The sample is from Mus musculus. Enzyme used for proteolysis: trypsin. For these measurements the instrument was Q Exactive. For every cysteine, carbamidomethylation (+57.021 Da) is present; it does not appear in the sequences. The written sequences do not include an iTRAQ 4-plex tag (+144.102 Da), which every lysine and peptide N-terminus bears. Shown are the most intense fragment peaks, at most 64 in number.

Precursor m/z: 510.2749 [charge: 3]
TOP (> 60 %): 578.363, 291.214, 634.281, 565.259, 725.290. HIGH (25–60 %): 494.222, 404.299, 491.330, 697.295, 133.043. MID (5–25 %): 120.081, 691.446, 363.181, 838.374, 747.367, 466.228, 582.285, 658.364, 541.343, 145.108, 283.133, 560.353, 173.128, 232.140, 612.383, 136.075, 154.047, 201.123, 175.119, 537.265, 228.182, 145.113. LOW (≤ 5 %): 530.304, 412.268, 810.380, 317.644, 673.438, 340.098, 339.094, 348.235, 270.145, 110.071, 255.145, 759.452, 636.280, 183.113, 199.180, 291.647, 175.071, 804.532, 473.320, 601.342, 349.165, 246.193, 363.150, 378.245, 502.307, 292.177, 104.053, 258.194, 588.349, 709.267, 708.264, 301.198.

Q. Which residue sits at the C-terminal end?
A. K, lysine.

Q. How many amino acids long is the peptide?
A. 11 amino acid residues.

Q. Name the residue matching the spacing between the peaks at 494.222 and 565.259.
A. The two peaks differ by 71.037; this matches alanine (A), residue mass 71.037.

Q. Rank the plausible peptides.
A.
1) SMMACLLSSLK [secure, 99%]

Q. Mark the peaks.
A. M immonium = 104.053 | C(cam) immonium = 133.043 | cleaved tag = 145.108 | int(LS-CO) = 173.128 | int(SS) = 175.071 | int(LS-H2O) = 183.113 | int(LS) = 201.123 | b1 = 232.140 | y1 = 291.214 | b2 = 363.181 | y2 = 404.299 | a3 = 466.228 | y3-H2O = 473.320 | y3 = 491.330 | b3 = 494.222 | a4 = 537.265 | y4-H2O = 560.353 | b4 = 565.259 | y4 = 578.363 | y5-H2O = 673.438 | y5 = 691.446 | a5 = 697.295 | b5 = 725.290 | y6 = 804.532 | a6 = 810.380 | b6 = 838.374